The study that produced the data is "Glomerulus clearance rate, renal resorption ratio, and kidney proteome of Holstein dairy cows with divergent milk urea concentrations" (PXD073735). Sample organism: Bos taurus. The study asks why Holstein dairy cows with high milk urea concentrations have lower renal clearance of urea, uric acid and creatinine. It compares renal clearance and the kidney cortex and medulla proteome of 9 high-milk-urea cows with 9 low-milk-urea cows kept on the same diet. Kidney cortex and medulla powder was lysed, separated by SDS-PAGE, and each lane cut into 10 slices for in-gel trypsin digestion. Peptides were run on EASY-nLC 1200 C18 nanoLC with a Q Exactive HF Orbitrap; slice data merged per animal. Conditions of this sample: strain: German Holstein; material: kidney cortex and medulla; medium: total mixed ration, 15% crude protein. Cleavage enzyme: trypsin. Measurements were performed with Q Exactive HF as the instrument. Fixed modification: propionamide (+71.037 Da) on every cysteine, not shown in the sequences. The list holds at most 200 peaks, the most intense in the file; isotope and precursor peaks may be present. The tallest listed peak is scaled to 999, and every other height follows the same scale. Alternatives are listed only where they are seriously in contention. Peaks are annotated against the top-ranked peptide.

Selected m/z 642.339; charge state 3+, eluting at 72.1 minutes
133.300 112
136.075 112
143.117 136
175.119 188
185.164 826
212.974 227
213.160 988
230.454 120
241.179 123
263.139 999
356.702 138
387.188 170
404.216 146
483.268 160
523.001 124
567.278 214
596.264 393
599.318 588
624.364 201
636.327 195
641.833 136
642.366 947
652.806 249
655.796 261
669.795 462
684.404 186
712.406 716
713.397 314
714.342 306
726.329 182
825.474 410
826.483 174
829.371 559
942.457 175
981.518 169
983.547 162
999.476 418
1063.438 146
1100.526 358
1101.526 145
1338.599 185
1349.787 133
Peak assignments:
m/z 136.08: imm(Y)
m/z 356.70: b6^2+
m/z 387.19: y3-17
m/z 404.22: y3
m/z 483.27: b9-18^2+
m/z 567.28: y4
m/z 599.32: b5
m/z 636.33: p-18^3+
m/z 684.40: a6
m/z 712.41: b6
m/z 714.34: y5
m/z 825.47: b7
m/z 826.48: b7 isotope
m/z 829.37: y6
m/z 942.46: y7
m/z 983.55: b9
m/z 999.48: y8
m/z 1100.53: y9
m/z 1101.53: y9 isotope
Proposed peptides: {"VRDVELLTGLDFYQEK": 0.99}
Mods: none; Formula: C87H137N21O28; Calculated mass: 1923.9942 Da; Backbone bonds with an ion: 9 of 15; Protein match: Ectonucleotide pyrophosphatase/phosphodiesterase family member 3 (ENPP3, P15396); Taxon: Bos taurus; Measured neutral mass: 1923.995 Da; Order not fixed by the main ion series: V1-E5, Q14-K16